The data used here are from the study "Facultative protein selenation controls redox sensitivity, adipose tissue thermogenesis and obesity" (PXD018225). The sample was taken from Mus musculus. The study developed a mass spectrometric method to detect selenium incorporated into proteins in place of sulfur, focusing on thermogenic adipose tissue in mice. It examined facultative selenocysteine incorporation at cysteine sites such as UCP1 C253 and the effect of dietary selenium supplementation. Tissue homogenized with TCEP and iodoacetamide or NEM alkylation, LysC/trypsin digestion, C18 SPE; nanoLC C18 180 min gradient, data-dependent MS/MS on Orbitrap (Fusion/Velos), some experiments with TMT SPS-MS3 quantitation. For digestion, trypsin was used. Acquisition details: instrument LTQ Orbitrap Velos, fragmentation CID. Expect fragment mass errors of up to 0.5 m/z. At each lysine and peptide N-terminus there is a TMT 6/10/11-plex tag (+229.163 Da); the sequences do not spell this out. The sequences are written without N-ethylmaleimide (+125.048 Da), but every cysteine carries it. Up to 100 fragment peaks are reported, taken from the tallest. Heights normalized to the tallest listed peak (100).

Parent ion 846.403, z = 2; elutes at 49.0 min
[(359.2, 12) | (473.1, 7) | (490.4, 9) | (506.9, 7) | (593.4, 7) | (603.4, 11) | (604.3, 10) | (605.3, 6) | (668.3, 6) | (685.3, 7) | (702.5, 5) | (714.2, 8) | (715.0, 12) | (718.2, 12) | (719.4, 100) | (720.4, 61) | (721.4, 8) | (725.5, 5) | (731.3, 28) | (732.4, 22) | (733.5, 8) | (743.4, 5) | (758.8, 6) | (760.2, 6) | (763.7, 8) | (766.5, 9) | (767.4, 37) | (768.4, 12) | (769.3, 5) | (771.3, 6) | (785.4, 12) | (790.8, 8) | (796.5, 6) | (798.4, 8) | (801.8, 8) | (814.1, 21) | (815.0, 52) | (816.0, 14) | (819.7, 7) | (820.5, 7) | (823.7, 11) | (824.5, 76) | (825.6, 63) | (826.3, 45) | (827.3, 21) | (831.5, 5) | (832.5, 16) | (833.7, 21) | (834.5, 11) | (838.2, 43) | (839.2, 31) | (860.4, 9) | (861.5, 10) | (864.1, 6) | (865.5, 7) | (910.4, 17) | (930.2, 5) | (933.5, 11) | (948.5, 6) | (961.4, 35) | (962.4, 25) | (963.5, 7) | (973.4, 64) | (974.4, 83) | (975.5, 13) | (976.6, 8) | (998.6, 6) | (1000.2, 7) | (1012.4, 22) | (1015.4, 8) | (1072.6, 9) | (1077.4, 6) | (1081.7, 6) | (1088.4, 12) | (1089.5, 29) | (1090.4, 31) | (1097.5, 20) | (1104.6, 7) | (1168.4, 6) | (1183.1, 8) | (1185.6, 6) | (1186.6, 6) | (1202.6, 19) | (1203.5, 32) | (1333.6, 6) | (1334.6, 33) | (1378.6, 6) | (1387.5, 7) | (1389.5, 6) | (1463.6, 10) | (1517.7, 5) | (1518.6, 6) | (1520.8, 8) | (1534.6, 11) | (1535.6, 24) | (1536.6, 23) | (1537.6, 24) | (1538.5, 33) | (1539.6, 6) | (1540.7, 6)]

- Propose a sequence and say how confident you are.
  #1 EMNDIEQICSR (99%)

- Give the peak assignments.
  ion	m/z
b1	359.2
y5-17	714.2
b4	719.4
b4 13C	720.4
y5	731.3
parent-17(2+)	838.2
y6	860.4
b6	961.4
b6 13C	962.4
y7	973.4
y8	1088.4
b7	1089.5
b8 or y9	1202.6
y10	1333.6
b10	1517.7
b10 13C	1518.6

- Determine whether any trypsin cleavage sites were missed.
  Missed cleavages: none.

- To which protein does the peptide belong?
  Xaa-Pro aminopeptidase 3 (Xpnpep3, B7ZMP1), residues 494 to 504.